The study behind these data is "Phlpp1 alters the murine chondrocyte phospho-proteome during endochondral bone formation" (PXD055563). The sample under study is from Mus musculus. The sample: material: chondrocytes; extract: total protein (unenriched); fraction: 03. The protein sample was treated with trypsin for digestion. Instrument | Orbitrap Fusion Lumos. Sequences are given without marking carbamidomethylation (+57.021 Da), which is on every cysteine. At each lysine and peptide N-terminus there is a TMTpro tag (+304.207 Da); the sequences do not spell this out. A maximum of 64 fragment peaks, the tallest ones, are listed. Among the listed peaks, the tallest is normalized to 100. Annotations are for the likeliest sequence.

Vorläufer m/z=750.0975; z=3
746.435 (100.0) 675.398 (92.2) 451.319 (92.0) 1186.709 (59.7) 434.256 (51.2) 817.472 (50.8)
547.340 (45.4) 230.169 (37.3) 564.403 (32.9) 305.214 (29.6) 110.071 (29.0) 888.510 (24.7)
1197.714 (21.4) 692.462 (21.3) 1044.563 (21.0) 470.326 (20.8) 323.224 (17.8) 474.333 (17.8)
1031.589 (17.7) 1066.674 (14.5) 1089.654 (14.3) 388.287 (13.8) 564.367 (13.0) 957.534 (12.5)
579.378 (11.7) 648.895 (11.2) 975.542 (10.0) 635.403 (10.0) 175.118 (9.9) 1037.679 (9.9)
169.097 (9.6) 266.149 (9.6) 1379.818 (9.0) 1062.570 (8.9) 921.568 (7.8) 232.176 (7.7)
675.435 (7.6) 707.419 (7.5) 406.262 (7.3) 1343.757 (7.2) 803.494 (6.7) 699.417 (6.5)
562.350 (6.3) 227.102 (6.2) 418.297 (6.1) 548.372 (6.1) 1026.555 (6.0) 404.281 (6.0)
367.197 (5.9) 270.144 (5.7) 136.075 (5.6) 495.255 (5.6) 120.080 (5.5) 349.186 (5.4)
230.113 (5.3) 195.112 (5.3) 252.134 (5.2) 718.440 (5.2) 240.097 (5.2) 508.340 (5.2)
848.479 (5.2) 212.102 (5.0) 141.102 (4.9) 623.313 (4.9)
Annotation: [(451.319, "y1"), (564.403, "y2"), (692.462, "y3"), (921.568, "y5"), (1089.654, "y7"), (1186.709, "y8"), (434.256, "b1"), (547.340, "b2"), (675.398, "b3"), (746.435, "b4"), (817.472, "b5"), (888.510, "b6"), (975.542, "b7"), (1062.570, "b8"), (675.435, "y3-NH3"), (803.494, "y4-NH3"), (1343.757, "y10-NH3"), (957.534, "b7-H2O"), (1044.563, "b8-H2O"), (406.262, "a1"), (718.440, "a4"), (141.102, "internal-PA-CO"), (169.097, "internal-PA"), (195.112, "internal-PP"), (212.102, "internal-TQ-H2O"), (230.113, "internal-TQ"), (252.134, "internal-PAT-H2O"), (266.149, "internal-PPA"), (270.144, "internal-PAT"), (367.197, "internal-PPAT"), (495.255, "internal-PPATQ"), (623.313, "internal-PPATQQ"), (305.214, "intact tag")]
Match: EIQAAASSPPATQQLK 99%
Modified residues: only the fixed ones; Error: -0.6 ppm; Bonds covered: 13 of 15; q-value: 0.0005; Protein: U3 small nucleolar RNA-associated protein 25 homolog (Utp25, Q8BTT6); Residues: 218-233; Precursor neutral mass: 2247.271 Da; Order not shown by the fragments: P10-A11, T12-Q13